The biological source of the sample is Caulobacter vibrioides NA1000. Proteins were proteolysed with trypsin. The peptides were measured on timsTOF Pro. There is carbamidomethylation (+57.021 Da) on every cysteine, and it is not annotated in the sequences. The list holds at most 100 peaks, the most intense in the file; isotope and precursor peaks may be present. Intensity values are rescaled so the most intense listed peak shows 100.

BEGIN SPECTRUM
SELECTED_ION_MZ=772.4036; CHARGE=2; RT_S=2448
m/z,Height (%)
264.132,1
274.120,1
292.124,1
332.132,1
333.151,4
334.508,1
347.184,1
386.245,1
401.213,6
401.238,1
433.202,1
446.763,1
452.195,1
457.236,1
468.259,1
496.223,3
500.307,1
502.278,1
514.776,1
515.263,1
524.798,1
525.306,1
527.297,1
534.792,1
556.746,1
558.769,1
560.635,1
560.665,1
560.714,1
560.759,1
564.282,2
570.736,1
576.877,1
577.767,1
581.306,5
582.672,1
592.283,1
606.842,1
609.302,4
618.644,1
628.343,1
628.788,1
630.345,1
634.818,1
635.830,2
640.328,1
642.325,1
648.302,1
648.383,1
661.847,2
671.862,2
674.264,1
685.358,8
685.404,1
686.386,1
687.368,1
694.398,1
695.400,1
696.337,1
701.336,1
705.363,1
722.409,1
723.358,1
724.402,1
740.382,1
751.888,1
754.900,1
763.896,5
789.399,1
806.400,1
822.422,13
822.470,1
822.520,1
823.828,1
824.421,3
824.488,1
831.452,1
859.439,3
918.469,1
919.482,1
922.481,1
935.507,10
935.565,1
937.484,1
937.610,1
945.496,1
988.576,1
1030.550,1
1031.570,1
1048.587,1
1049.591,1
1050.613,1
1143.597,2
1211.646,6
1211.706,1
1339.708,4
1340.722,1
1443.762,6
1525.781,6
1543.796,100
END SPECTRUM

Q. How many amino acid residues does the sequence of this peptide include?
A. Its length is 13 residues.

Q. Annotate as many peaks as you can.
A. b3+ (333.151) | y3+ (401.213) | y8++ (468.259) | b4+ (496.223) | y4+ (515.263) | y9++ (524.798) | int. YLLH (527.297) | a5+ (581.306) | b5-NH3+ (592.283) | b5+ (609.302) | y5+ (628.343) | y11-NH3++ (661.847) | y6+ (685.358) | b6-NH3+ (705.363) | p-NH3++ (763.896) | y7+ (822.422) | a7+ (831.452) | b7+ (859.439) | y8-NH3+ (918.469) | y8+ (935.507) | y9-NH3+ (1031.570) | y9+ (1048.587) | y9+ M+1 (1049.591) | b10+ (1143.597) | y10+ (1211.646) | y11+ (1339.708) | y11+ M+1 (1340.722) | p+ (1543.796)

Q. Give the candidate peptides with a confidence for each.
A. GFQYLLHGLNPER, 99%

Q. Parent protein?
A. Acyl-CoA dehydrogenase (CCNA_02413, A0A0H3CC12), residues 234 to 246.

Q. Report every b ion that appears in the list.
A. b3, b4, b5, b7 and b10.